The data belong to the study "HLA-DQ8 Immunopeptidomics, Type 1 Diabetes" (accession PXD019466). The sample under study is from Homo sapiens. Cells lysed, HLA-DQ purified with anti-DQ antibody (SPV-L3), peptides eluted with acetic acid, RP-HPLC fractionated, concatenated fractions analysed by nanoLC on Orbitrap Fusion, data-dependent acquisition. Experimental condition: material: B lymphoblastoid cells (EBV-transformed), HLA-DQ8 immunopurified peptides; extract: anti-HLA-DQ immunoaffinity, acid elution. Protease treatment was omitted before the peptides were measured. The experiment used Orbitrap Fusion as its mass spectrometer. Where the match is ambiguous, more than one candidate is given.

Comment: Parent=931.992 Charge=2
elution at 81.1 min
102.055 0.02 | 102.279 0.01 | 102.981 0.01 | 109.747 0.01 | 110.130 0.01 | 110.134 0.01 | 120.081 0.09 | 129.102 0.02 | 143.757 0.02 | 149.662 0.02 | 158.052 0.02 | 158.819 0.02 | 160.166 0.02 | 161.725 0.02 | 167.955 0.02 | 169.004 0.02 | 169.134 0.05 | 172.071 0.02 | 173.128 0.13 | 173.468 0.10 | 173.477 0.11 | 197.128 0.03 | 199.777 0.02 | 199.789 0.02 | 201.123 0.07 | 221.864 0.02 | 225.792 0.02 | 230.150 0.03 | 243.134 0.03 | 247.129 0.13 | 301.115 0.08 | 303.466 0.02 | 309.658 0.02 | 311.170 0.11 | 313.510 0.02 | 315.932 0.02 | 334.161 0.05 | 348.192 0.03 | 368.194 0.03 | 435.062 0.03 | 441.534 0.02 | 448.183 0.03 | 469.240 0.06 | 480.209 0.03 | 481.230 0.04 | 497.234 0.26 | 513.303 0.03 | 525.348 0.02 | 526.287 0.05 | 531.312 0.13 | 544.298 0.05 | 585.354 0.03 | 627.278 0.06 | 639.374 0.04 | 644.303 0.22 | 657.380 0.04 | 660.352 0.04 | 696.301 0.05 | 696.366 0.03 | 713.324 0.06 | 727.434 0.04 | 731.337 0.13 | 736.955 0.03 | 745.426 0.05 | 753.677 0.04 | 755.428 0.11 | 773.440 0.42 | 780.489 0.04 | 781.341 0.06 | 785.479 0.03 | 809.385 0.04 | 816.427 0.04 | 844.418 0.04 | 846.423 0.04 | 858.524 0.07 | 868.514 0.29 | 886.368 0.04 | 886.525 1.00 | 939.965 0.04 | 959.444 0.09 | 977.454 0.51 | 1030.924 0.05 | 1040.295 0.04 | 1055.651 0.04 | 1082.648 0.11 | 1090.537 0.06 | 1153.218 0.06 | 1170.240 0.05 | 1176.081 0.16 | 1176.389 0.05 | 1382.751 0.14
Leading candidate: TKTTVELLPVNGEFSLD (confidence 99%)
Elemental formula: C83H135N19O29; Calculated mass: 1861.9673 Da; Intensity explained: 67%; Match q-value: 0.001; Protein's organism: Homo sapiens; Neutral mass: 1861.969 Da; Order not fixed by the main ion series: T1-K2, T3-V5, P9-V10, N11-E13, L16-D17
Peaks accounted for: {"imm. E": 102.055, "imm. F": 120.081, "PV-CO internal": 169.134, "NG internal": 172.071, "TV-CO internal": 173.128, "PV internal": 197.128, "TV internal": 201.123, "b2+": 230.150, "EL internal": 243.134, "y2+": 247.129, "NGE internal": 301.115, "PVN internal": 311.170, "y3+": 334.161, "FSL internal": 348.192, "PVNG internal": 368.194, "NGEF internal": 448.183, "y4+": 481.230, "PVNGE internal": 497.234, "b5-H2O+": 513.303, "b5+": 531.312, "PVNGEF internal": 644.303, "b6+": 660.352, "b7-H2O+": 755.428, "b7+": 773.440, "y7+": 781.341, "a8+": 858.524, "b8-H2O+": 868.514, "b8+": 886.525, "y9-H2O+": 959.444, "y9+": 977.454, "b10+": 1082.648, "y10+": 1090.537, "b13+": 1382.751}